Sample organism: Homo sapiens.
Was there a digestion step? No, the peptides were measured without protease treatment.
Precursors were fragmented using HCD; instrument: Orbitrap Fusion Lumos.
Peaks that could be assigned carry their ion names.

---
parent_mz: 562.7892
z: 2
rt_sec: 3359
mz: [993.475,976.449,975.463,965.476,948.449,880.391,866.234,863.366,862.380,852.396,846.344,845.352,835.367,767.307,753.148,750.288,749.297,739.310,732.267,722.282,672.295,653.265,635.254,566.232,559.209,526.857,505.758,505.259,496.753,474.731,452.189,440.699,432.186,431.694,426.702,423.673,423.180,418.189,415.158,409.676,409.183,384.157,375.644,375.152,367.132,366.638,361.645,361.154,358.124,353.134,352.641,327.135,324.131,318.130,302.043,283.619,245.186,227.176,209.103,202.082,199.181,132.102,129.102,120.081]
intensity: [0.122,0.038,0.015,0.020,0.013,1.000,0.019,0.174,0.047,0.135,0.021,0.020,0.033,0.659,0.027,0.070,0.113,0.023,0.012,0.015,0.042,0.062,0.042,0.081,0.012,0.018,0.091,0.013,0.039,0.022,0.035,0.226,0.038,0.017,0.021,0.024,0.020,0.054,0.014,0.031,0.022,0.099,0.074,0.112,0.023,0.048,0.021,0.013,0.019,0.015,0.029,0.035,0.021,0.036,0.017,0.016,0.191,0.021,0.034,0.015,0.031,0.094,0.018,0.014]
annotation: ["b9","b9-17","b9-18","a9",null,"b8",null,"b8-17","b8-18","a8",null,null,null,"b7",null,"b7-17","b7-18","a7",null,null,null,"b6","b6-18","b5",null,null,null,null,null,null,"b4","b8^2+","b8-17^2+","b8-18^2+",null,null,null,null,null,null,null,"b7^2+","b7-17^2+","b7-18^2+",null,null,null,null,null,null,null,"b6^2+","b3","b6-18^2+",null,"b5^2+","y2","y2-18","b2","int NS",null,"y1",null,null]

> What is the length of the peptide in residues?
10 amino acid residues.

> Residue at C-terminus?
Leucine or isoleucine (L/I).

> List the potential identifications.
AHDQNSNLLI (0.99)

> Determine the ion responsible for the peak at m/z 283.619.
The ion b5^2+ accounts for m/z 283.619: the first 5 residues (AHDQN), charge 2+.

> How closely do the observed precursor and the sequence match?
The m/z should be 562.7884 in theory, so the error is +1.5 ppm.